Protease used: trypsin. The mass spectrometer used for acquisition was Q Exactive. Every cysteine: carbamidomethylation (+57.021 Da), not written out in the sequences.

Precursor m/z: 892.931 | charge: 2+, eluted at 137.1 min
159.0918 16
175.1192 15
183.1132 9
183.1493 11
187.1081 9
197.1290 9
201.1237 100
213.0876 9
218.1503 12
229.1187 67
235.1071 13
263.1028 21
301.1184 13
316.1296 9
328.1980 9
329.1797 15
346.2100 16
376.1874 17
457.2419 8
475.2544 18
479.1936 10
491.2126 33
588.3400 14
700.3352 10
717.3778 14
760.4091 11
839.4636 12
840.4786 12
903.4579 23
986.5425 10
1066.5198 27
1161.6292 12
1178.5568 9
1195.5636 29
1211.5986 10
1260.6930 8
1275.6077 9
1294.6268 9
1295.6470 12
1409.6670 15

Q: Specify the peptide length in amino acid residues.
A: The peptide is 14 residues long.

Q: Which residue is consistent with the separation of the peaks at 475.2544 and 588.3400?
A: They sit 113.0856 apart, and that matches leucine or isoleucine (L/I) (residue mass 113.0841).

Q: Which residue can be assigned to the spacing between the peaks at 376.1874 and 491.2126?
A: It works out to 115.0252, which fits aspartate (D) (residue mass 115.0269).

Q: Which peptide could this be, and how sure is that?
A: DLFDVEYWELEQAK [99%]

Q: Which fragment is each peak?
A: 218.1503 y2, 346.2100 y3, 475.2544 y4, 588.3400 y5, 717.3778 y6, 903.4579 y7, 1066.5198 y8, 1195.5636 y9, 1294.6268 y10, 1409.6670 y11, 229.1187 b2, 376.1874 b3, 491.2126 b4, 328.1980 y3-H2O, 329.1797 y3-NH3, 457.2419 y4-H2O, 201.1237 a2, 235.1071 int(FD-CO), 263.1028 int(FD), 316.1296 int(WE), 479.1936 int(EYW), 159.0918 Imm-W

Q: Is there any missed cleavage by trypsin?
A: No missed sites.

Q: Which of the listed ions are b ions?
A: b2, b3 and b4.